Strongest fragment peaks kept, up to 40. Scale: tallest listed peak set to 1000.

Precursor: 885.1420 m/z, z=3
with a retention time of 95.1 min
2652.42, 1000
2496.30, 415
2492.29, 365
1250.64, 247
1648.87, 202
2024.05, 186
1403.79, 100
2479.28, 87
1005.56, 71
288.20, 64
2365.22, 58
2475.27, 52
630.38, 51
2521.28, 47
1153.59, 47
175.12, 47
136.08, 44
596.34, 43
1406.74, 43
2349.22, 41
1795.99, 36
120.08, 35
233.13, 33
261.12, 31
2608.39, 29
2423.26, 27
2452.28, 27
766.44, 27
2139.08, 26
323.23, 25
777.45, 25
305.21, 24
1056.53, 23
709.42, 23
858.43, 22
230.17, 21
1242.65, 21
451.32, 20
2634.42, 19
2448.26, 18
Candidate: (+304.21)-PLDFLDLERPPPTPQSEEIR, 0.99
PTMs: a TMTpro tag on the N-terminus
Molecular formula: C113[13C]7H190N28[15N]2O37
Calculated mass: 2652.4084 Da
Share of listed intensity explained: 34%
Order not fixed by the main ion series: P1-L2, L5-D6, L7-E8, P12-T13, P14-E18
Fragment matches: {"120.08": "F immonium", "175.12": "y1", "288.20": "y2", "305.21": "whole tag", "630.38": "b3", "777.45": "b4", "858.43": "y7", "1005.56": "b6", "1056.53": "y9", "1153.59": "y10", "1250.64": "y11", "1403.79": "b9", "1406.74": "y12", "1648.87": "y14", "1795.99": "b13", "2024.05": "y17", "2139.08": "y18"}

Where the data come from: Source organism: Rattus norvegicus. The sample: material: hippocampus; time: young adult (8 weeks old at start); tmt mix: ethanol gavage and water gavage rats; fraction: 2. The proteins had been digested by trypsin. Analysis was carried out on Q Exactive HF.